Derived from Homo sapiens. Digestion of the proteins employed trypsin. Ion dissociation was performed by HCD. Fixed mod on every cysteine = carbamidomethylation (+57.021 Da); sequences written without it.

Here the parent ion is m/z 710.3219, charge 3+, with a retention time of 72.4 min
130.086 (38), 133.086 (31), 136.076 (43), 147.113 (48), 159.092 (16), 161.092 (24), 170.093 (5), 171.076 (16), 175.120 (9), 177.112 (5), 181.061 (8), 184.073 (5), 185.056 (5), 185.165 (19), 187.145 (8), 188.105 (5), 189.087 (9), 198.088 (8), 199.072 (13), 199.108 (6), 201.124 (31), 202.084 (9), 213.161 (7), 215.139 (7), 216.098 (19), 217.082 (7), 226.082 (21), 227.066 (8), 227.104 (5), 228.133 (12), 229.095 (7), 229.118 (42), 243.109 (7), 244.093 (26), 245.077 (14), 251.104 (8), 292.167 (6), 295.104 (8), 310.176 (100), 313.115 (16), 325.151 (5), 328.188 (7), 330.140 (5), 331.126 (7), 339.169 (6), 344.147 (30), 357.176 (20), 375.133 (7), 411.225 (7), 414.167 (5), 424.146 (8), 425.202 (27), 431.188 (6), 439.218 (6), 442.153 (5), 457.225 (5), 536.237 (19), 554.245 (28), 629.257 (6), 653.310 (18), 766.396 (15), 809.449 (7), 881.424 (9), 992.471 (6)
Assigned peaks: y1 +K = 147.113, y2 +Y = 310.176, y3 +D = 425.202, y4 +E = 554.245, y5 +V = 653.310, y6 +L = 766.396, y7 +D = 881.424, b2 +TS = 189.087, b4 +QN = 431.188, y1-NH3 = 130.086, y2-H2O = 292.167, y4-H2O = 536.237, b2-H2O = 171.076, b6-H2O = 629.257, a2 = 161.092, internal NS-H2O = 184.073, internal LV-CO = 185.165, internal SQ-H2O = 198.088, internal SE-H2O = 199.072, internal DL-CO = 201.124, internal NS = 202.084, internal LV = 213.161, internal SQ = 216.098, internal SE = 217.082, internal ED-H2O = 227.066, internal LN = 228.133, internal NN = 229.095, internal DL = 229.118, internal QN = 243.109, internal QD = 244.093, internal ED = 245.077, internal NSE-H2O = 313.115, internal DLV = 328.188, internal SQN = 330.140, internal NSE = 331.126, internal ELN-H2O = 339.169, internal VED = 344.147, internal ELN = 357.176, internal MQD = 375.133, immonium Y = 136.076
Sequence: TSQNSELNNMQDLVEDYK via the M+1 peak, possible, 40% or TSQNSELNN(+0.98)MQDLVEDYK, unlikely, 20% or TSQNSELN(+0.98)NMQDLVEDYK, unlikely, 15% or TSQNSELNNMQ(+0.98)DLVEDYK, unlikely, 10%
Precursor neutral mass: 2127.944 Da (M+1 peak)